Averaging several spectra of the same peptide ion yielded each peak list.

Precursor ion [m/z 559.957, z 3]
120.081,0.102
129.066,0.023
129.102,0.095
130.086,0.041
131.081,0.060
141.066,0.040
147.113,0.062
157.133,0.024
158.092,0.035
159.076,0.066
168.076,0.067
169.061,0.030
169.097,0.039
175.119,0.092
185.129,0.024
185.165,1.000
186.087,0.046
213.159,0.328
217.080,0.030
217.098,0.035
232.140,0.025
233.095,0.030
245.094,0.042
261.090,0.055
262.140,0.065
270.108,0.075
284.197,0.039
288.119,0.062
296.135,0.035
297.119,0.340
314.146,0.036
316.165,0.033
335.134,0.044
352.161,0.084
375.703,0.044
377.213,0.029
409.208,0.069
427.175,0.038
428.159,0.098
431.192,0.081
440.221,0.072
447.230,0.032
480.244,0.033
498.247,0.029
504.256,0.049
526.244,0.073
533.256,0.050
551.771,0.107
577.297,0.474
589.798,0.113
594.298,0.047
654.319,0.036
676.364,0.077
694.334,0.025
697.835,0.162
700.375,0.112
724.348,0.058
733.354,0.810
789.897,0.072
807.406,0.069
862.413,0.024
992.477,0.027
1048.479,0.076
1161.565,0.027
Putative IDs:
1) VIASELGEERFSQGR	99%
Modified residues: none
Chemical formula: C71H116N22O25
Calculated monoisotopic mass: 1676.8482 Da
Bonds covered: 12 of 14
From protein: Malate synthase A (aceB, P08997)
Protein positions: 489-503
Fragment annotation:
175.119 → y1
232.140 → y2
447.230 → y4
594.298 → y5
375.703 → y6++
440.221 → y7++
533.256 → y9++
589.798 → y10++
654.319 → y11++
697.835 → y12++
733.354 → y13++
789.897 → y14++
213.159 → b2
284.197 → b3
158.092 → y1-NH3
862.413 → y7-NH3
1048.479 → y9-NH3
1161.565 → y10-NH3
724.348 → y13-H2O++
185.165 → a2
131.081 → AS-CO internal
141.066 → AS-H2O internal
157.133 → IA-CO internal
159.076 → AS internal
185.129 → IA internal
186.087 → QG internal
217.080 → SE internal
270.108 → ASE-H2O internal
288.119 → ASE internal
120.081 → imm F

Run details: The sample was taken from Escherichia coli. Fragmentation mode: HCD.